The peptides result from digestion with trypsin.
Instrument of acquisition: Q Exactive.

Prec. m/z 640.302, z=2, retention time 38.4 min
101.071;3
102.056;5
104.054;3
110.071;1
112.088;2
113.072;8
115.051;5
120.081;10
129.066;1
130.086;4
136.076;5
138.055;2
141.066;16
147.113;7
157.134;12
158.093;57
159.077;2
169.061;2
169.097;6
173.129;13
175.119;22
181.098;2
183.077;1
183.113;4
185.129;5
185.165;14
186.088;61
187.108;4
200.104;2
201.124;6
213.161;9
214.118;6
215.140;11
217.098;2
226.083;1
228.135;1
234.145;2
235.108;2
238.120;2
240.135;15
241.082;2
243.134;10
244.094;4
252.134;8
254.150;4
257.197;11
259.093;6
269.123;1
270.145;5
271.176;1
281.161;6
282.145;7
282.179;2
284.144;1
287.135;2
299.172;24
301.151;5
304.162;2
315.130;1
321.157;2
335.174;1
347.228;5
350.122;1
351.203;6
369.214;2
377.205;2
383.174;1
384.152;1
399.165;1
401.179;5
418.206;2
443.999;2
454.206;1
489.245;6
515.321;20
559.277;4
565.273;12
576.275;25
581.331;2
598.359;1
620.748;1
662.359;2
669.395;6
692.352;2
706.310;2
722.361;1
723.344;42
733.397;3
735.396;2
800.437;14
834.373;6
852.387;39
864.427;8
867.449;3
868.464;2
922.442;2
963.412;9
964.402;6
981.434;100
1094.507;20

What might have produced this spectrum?
NAIEEFSANER
Estimated confidence: 99%

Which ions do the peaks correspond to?
981.43 -> y8 | 186.09 -> b2 | 158.09 -> a2 | 723.34 -> y6 | 852.39 -> y7 | 576.28 -> y5 | 299.17 -> b3 | 175.12 -> y1 | 1094.51 -> y9 | 141.07 -> internal SA-H2O | 157.13 -> internal AI-CO | 215.14 -> internal IE-CO | 243.13 -> internal IE | 120.08 -> Imm-F | 963.41 -> y8-H2O | 282.15 -> b3-NH3 | 489.25 -> y4 | 834.37 -> y7-H2O | 281.16 -> b3-H2O | 259.09 -> internal EE | 964.40 -> y8-NH3 | 401.18 -> y3-NH3 | 102.06 -> Imm-E | 185.13 -> internal AI | 244.09 -> internal NE | 418.21 -> y3 | 304.16 -> y2 | 112.09 -> Imm-R-NH3 | 287.14 -> y2-NH3 | 235.11 -> internal FS | 159.08 -> internal SA | 217.10 -> internal FS-H2O | 241.08 -> internal EE-H2O | 169.06 -> b2-NH3 | 315.13 -> internal ANE | 271.18 -> a3 | 226.08 -> internal NE-H2O
Likely co-fragmented peptide: GGVSIMAM[Oxidation]PATVK, 2+, precursor 639.34. Ions: 115.05 -> b2 | 147.11 -> y1 | 214.12 -> b3 | 301.15 -> b4 | 347.23 -> y3 | 515.32 -> y5 | 662.36 -> y6 | 733.40 -> y7